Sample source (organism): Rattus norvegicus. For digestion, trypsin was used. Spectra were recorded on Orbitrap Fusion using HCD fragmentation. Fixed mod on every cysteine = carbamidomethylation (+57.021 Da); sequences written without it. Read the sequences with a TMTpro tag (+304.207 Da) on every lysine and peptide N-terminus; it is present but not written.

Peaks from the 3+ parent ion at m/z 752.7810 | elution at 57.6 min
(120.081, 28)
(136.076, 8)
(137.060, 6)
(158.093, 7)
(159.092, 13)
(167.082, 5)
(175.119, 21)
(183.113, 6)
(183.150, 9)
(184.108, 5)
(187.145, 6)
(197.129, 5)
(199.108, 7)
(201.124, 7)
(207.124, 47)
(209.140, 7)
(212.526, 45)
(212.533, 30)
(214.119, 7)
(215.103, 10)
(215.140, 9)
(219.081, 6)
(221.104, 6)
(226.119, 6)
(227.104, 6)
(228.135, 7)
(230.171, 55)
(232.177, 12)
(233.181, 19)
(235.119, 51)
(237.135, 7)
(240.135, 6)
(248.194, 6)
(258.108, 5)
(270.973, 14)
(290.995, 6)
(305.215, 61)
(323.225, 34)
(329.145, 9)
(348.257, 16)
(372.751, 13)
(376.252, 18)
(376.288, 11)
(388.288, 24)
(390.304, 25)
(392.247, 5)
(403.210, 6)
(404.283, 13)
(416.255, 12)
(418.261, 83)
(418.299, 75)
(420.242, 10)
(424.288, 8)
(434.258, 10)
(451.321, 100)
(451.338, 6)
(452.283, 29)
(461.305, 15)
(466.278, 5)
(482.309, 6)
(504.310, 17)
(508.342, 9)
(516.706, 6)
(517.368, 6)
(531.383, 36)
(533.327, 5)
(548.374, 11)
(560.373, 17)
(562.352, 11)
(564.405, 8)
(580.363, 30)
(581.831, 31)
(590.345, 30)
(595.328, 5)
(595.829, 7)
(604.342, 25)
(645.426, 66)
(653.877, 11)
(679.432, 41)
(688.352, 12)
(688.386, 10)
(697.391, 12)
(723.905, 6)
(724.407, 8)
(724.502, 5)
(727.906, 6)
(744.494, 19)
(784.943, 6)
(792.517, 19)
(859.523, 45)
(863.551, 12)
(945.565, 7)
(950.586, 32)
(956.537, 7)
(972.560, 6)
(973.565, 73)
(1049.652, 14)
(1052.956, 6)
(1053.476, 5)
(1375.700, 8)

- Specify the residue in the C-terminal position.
  K = lysine.

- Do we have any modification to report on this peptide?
  Nope.

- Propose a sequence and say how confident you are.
  - ILNVDNPHVSAIVEK - 99%

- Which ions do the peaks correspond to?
  305.215	cleaved tag
329.145	int. NVD
390.304	a1
418.299	b1
451.321	y1
531.383	b2
562.352	y2-H2O
580.363	y2
595.829	b8-NH3^2
604.342	b8^2
645.426	b3
653.877	b9^2
679.432	y3
688.386	b10-H2O^2
697.391	b10^2
723.905	b11-H2O^2
724.407	b11-H2O^2 isotope
744.494	b4
792.517	y4
859.523	b5
863.551	y5
945.565	a6
950.586	y6
956.537	b6-NH3
973.565	b6
1049.652	y7

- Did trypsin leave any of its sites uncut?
  There are none.

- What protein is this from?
  Glutamate receptor (Grik3, A6IS78), residues 284 to 298.

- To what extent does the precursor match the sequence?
  Calculation gives m/z 752.7784, hence an error of +3.4 ppm.

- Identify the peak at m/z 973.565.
  For m/z 973.565, the assignment is b6: the first 6 residues (ILNVDN), charge 1+.